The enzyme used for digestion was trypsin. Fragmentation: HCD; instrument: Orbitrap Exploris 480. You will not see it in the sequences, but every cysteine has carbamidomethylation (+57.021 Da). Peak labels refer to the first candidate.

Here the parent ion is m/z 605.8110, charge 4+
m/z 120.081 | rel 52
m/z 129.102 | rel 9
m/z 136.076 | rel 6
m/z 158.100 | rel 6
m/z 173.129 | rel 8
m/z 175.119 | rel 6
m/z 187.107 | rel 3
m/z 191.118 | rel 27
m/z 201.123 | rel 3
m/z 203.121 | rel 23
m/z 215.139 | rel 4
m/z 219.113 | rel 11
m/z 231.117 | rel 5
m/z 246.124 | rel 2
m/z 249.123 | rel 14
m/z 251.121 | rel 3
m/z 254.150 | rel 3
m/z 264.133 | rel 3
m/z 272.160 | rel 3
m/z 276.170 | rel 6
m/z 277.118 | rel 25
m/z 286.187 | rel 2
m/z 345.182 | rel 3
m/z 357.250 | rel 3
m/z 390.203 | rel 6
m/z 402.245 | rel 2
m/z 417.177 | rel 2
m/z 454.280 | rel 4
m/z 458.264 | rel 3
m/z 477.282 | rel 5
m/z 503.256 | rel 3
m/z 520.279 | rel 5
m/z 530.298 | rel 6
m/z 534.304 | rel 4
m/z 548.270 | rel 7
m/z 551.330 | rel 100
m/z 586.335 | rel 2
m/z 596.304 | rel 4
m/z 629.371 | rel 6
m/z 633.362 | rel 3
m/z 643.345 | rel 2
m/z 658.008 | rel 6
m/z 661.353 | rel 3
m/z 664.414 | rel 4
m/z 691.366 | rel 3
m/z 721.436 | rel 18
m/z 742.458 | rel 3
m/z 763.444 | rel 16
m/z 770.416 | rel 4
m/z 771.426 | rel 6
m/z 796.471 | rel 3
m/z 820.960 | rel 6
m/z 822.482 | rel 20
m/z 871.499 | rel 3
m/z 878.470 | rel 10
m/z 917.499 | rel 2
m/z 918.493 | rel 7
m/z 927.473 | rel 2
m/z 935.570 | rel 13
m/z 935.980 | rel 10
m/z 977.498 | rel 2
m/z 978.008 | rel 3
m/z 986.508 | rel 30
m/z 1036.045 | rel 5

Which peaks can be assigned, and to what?
120.08 (F immonium), 175.12 (y1), 191.12 (a2), 219.11 (b2), 402.25 (y3), 629.37 (y5), 658.01 (y16+++), 742.46 (y6), 763.44 (y12++), 820.96 (y13++), 871.50 (y7), 878.47 (y14++), 927.47 (y15-NH3++), 935.98 (y15++), 977.50 (y16-H2O++), 978.01 (y16-H2O++ M+1), 986.51 (y16++), 1036.05 (y17++)

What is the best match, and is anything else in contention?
{"AFMVTDDDIRKQEELVQQVR": "very high, 99%"}

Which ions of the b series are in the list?
b2.

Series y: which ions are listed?
y1, y3, y5, y6, y7, y12, y13, y14, y15, y16 and y17.